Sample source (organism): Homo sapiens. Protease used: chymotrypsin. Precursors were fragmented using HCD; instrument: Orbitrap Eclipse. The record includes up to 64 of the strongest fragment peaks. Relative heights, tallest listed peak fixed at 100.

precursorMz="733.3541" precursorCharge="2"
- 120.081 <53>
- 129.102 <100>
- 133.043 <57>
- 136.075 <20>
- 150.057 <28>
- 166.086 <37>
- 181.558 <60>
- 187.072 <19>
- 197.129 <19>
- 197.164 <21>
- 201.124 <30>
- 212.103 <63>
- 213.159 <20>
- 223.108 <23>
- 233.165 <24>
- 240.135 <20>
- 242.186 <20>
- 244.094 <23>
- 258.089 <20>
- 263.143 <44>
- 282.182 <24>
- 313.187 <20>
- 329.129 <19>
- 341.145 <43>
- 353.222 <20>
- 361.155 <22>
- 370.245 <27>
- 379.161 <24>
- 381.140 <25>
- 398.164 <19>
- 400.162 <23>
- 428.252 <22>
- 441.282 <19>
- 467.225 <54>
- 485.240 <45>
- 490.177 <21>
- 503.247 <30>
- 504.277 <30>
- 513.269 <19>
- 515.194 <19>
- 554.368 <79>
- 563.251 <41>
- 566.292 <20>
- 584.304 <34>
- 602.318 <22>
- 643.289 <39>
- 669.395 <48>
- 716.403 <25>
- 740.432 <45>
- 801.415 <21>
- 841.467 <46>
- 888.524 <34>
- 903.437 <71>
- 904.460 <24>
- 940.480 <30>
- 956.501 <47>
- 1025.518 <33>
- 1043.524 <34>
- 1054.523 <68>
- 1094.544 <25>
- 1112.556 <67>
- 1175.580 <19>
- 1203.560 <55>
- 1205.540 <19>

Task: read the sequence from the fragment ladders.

Precursor record: m/z 733.3541 | charge 2+ | neutral mass 1464.694 Da.

Beginning at a proton (1.007), read the b ions from the N-terminus:
b2 242.186: +241.179 = tentatively K + L/I, order unknown
b3 370.245: +128.059 = Q
b4 441.282: +71.037 = A
b5 554.368: +113.086 = L/I
b6 669.395: +115.027 = D
b7 740.432: +71.037 = A
b8 841.467: +101.035 = T
b9 956.501: +115.034 = D
b10 1043.524: +87.023 = S
b11 1203.560: +160.036 = C(+57.02)
MH+ less water exceeds the last b ion by 244.13, corresponding to tentatively F + P, or L/I + M, order unknown

Result: [241.179]QALDATDSC[Carbamidomethyl][244.13], incomplete where a mass is shown. I and L are not distinguished.

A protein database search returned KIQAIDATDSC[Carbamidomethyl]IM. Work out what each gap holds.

- KI: calculated 241.179, observed 241.179
- IM: calculated 244.125, observed 244.13
The peptide's calculated mass is 1464.695 Da.

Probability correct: 0.99
Fragment ions: immonium C(cam) = 133.04, y1 = 150.06, b2 = 242.19, y2 = 263.14, int(IQA) = 313.19, b3-NH3 = 353.22, int(SC[Carbamidomethyl]I) = 361.16, b3 = 370.25, b4 = 441.28, b10-H2O++ = 513.27, b5 = 554.37, b6 = 669.40, b7 = 740.43, b8 = 841.47, b9 = 956.50, b10-H2O = 1025.52, b10 = 1043.52, b11 = 1203.56